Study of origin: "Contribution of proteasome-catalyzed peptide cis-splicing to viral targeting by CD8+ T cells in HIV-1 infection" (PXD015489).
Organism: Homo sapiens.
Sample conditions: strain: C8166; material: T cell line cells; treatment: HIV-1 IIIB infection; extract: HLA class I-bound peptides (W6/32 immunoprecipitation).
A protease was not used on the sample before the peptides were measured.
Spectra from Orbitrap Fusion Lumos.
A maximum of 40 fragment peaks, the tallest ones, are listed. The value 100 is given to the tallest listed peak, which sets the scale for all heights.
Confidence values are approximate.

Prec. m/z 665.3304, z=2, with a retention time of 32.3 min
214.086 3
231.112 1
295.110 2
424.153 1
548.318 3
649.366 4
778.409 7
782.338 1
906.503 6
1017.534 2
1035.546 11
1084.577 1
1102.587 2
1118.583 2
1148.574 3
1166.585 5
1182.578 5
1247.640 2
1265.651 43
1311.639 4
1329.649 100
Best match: FM(ox)EKETPLRY, 99%
Elemental formula: C60H92N14O18S | Calculated monoisotopic mass: 1328.6435 Da | Share of listed intensity explained: 72% | Cleavages seen: 7 of 9 | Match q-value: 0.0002 | From protein: Protein C-mannosyl-transferase DPY19L1 (DPY19L1, Q2PZI1) | Neutral mass: 1328.646 Da
Peak annotations: {"548.318": "y4+", "649.366": "y5+", "778.409": "y6+", "906.503": "y7+", "1035.546": "y8+", "1182.578": "y9+", "295.110": "b2+", "424.153": "b3+", "782.338": "b6+", "1148.574": "b9+", "1017.534": "y8-H2O+", "1118.583": "y9-CH4SO+", "231.112": "b2-CH4SO+", "1084.577": "b9-CH4SO+", "1329.649": "parent+"}